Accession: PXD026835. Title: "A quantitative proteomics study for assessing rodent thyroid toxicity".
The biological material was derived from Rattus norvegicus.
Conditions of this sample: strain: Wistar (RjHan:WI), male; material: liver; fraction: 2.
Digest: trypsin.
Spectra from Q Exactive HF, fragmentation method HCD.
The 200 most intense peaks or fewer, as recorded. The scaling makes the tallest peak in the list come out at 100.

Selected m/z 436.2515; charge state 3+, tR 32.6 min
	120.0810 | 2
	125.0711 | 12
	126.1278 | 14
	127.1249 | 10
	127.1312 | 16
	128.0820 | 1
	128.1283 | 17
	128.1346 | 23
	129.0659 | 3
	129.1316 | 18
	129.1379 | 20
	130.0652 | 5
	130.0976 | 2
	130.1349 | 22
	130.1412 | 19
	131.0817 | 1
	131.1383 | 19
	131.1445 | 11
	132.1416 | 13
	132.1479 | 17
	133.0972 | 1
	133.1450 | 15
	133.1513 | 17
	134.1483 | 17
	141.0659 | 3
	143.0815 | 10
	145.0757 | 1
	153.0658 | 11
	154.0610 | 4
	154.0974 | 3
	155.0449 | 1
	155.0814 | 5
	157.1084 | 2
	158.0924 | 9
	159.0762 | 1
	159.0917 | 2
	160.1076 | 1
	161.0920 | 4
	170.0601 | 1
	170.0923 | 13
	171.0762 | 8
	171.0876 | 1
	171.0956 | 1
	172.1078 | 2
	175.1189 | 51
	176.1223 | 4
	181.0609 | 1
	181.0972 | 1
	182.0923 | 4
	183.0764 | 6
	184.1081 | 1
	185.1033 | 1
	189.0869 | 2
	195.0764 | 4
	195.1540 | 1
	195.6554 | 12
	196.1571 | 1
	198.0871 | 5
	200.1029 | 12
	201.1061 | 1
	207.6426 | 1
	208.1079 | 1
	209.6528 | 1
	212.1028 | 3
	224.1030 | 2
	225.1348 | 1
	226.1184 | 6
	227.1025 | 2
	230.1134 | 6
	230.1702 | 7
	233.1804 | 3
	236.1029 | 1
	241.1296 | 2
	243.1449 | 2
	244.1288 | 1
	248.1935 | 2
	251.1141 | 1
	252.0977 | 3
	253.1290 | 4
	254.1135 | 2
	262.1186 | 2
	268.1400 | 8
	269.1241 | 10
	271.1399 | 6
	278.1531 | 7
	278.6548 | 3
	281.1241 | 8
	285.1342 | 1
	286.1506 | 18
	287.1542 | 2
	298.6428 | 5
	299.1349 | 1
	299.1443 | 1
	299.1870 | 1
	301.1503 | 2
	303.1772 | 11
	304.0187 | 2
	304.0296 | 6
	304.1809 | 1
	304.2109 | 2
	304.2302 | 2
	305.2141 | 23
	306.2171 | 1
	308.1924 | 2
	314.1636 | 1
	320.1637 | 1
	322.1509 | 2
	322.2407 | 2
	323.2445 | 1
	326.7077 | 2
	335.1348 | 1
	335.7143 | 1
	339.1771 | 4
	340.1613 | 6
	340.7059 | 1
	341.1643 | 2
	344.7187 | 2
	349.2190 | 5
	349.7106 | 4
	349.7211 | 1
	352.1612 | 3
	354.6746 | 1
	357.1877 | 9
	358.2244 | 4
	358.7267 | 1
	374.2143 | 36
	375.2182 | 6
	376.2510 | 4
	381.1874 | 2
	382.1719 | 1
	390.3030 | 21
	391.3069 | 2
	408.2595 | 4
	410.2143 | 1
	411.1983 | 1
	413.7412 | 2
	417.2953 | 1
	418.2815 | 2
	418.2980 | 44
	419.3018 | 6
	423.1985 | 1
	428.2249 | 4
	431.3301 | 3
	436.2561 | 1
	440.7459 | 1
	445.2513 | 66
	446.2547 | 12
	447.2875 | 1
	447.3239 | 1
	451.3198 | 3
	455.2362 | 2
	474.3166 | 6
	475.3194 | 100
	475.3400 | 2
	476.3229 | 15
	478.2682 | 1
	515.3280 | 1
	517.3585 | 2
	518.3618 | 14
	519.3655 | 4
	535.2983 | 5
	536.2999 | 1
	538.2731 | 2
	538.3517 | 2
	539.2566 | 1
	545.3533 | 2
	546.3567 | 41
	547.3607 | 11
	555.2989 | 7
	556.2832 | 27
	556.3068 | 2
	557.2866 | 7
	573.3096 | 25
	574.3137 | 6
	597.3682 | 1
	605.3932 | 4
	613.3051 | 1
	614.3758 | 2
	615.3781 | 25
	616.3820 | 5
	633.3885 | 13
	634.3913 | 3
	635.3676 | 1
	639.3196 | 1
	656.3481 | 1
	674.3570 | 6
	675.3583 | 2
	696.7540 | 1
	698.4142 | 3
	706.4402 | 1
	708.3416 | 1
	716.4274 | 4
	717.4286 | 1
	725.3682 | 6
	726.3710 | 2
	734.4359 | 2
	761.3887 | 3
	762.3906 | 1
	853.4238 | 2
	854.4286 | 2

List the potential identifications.
1. [+304.2071]-IGASTQAAQR, probability 0.99

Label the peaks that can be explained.
b2 (475.3194) | y4 (445.2513) | y1 (175.1189) | b1 (418.2980) | b3 (546.3567) | y3 (374.2143) | y5-NH3 (556.2832) | b4-H2O (615.3781) | y5 (573.3096) | reporter (128.1346) | tag ion (305.2141) | reporter (130.1349) | a1 (390.3030) | reporter (129.1379) | reporter (131.1383) | reporter (130.1412) | reporter (129.1316) | y2-NH3 (286.1506) | reporter (133.1513) | reporter (134.1483) | reporter (132.1479) | reporter (128.1283) | reporter (127.1312) | reporter (133.1450) | b2+i (476.3229) | a3 (518.3618) | reporter (126.1278) | b4 (633.3885) | reporter (132.1416) | int. QA (200.1029) | y4+i (446.2547) | y2 (303.1772) | b3+i (547.3607) | reporter (131.1445) | reporter (127.1249) | int. AA (143.0815) | y3-NH3 (357.1877) | y1-NH3 (158.0924) | int. ST-H2O (171.0762) | y5-NH3+i (557.2866) | y6 (674.3570) | int. TQ (230.1134) | y3+i (375.2182) | int. QAA (271.1399) | y5+i (574.3137) | b1+i (419.3018) | b4-H2O+i (616.3820) | a4 (605.3932) | y4-NH3 (428.2249) | int. ST-CO (161.0920) | b5-H2O (716.4274) | a3+i (519.3655) | y1+i (176.1223) | int. GA (129.0659) | int. TQ-H2O (212.1028) | b4+i (634.3913) | int. AS-H2O (141.0659) | y7 (761.3887) | int. QA-CO (172.1078) | y6+i (675.3583) | a1+i (391.3069) | y1-H2O (157.1084) | int. TQA (301.1503) | y2-NH3+i (287.1542) | b5 (734.4359) | int. ST (189.0869) | y2+i (304.1809) | tag ion+i (306.2171) | y7+i (762.3906) | int. AS-CO (131.0817) | int. QA+i (201.1061) | a5 (706.4402) | a2 (447.3239) | int. AS (159.0762) | y6-H2O (656.3481) | b5-H2O+i (717.4286)

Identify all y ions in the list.
y1, y2, y3, y4, y5, y6 and y7.